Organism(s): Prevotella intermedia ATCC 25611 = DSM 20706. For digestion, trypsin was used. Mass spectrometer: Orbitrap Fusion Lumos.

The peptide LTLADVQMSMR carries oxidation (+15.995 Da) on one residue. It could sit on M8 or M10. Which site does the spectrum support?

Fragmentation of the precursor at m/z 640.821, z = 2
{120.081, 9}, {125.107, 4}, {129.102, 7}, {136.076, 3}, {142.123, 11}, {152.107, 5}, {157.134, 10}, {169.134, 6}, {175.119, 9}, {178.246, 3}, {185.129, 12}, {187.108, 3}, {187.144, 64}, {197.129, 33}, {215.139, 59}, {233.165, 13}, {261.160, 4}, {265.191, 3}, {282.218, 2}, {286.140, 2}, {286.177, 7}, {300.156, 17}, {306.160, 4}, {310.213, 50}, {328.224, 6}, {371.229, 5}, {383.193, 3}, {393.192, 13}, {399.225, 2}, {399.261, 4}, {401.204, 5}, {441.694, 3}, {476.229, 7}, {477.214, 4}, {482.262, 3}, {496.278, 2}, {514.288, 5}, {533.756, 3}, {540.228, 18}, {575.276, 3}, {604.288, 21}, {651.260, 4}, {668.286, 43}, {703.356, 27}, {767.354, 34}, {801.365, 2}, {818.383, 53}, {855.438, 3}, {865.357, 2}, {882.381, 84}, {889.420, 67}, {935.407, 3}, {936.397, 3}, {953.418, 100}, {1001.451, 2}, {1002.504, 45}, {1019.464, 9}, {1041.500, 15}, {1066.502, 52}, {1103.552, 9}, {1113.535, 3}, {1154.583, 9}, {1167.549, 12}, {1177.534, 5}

With the modification at M8, the peptide reads LTLADVQM(ox)SMR. A fit to y2+ at 306.160 and y3+ at 393.192 is obtained with M8 and not with M10.

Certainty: confident, 99%
What each peak is: 157.134 = int(LA-CO); 175.119 = y1+; 185.129 = int(LA); 187.144 = a2+; 197.129 = b2-H2O+; 215.139 = b2+; 286.140 = int(ADV); 286.177 = int(TLA); 300.156 = int(LAD); 306.160 = y2+; 310.213 = b3-H2O+; 328.224 = b3+; 393.192 = y3+; 399.225 = int(LADV); 399.261 = b4+; 401.204 = int(TLAD); 441.694 = y7++; 476.229 = y4-CH4SO+; 477.214 = y8++; 496.278 = b5-H2O+; 514.288 = b5+; 533.756 = y9++; 540.228 = y4+; 575.276 = y10-H2O++; 604.288 = y5-CH4SO+; 651.260 = y5-NH3+; 668.286 = y5+; 703.356 = y6-CH4SO+; 767.354 = y6+; 818.383 = y7-CH4SO+; 865.357 = y7-NH3+; 882.381 = y7+; 889.420 = y8-CH4SO+; 935.407 = y8-H2O+; 936.397 = y8-NH3+; 953.418 = y8+; 1002.504 = y9-CH4SO+; 1066.502 = y9+; 1103.552 = y10-CH4SO+; 1167.549 = y10+